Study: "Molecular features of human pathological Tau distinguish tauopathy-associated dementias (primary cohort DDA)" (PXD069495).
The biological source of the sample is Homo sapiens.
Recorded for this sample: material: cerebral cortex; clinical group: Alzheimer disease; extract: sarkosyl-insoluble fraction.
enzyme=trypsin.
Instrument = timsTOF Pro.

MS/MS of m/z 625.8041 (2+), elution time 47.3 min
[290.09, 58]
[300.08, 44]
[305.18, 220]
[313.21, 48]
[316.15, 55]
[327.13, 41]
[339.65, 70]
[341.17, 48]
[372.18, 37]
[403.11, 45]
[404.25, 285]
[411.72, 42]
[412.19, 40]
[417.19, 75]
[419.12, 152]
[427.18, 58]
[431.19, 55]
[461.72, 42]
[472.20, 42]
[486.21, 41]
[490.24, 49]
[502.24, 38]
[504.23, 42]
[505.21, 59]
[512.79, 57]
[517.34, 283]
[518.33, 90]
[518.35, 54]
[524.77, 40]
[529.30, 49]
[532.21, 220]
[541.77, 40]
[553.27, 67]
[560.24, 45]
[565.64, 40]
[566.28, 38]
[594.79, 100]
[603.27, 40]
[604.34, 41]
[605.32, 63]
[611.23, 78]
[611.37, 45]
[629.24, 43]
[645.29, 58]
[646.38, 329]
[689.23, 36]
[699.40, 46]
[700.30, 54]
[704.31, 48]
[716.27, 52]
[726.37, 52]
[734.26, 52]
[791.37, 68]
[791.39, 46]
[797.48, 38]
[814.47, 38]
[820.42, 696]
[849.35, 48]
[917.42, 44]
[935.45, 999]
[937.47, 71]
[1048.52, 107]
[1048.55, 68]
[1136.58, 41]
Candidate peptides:
  N(deam)SLDC(pam)EIVSAK [0.98]
Mods: deamidation on N1 and propionamide on C5; Molecular formula: C51H87N13O21S; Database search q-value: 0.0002; Observed mass: 1249.594 Da; Stretches of unproven order: N1-S2, S9-K11
Fragment matches:
| m/z | ion |
|---|---|
| 305.18 | y3 |
| 316.15 | b3 |
| 404.25 | y4 |
| 419.12 | int. DC(pam)E |
| 517.34 | y5 |
| 524.77 | y9(2+) |
| 532.21 | int. LDC(pam)E |
| 646.38 | y6 |
| 716.27 | b6-18 |
| 734.26 | b6 |
| 820.42 | y7 |
| 935.45 | y8 |
| 1048.52 | y9 |